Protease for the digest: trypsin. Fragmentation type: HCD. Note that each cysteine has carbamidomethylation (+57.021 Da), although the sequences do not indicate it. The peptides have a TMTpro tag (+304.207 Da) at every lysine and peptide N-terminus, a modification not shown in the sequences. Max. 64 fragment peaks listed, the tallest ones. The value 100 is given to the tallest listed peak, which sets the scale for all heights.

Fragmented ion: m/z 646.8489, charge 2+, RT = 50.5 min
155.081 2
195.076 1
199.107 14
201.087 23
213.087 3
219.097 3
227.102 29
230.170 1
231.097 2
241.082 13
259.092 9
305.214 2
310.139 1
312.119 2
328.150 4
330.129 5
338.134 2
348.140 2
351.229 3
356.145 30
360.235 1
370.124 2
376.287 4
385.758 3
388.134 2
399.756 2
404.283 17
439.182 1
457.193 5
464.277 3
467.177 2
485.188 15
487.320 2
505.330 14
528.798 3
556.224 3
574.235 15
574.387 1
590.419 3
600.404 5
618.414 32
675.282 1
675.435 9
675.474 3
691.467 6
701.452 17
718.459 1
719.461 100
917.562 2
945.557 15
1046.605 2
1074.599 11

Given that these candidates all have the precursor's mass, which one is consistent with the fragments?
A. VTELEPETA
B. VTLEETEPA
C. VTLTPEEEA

C
How many b and y ions match? 2 for A, 4 for B and 10 for C.

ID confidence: 99%
Fragment matches: 199.107 (internal-TP), 201.087 (y2-18), 219.097 (y2), 227.102 (internal-PE), 231.097 (internal-EE-28), 241.082 (internal-EE-18), 259.092 (internal-EE), 305.214 (whole tag), 310.139 (internal-TPE-18), 328.150 (internal-TPE), 330.129 (y3-18), 338.134 (internal-PEE-18), 348.140 (y3), 356.145 (internal-PEE), 370.124 (internal-EEE-18), 376.287 (a1), 388.134 (internal-EEE), 404.283 (b1), 457.193 (internal-TPEE), 485.188 (internal-PEEE), 487.320 (b2-18), 505.330 (b2), 556.224 (y5-18), 574.235 (y5), 590.419 (a3), 600.404 (b3-18), 618.414 (b3), 675.282 (y6), 691.467 (a4), 701.452 (b4-18), 719.461 (b4), 917.562 (a6), 945.557 (b6), 1046.605 (a7), 1074.599 (b7)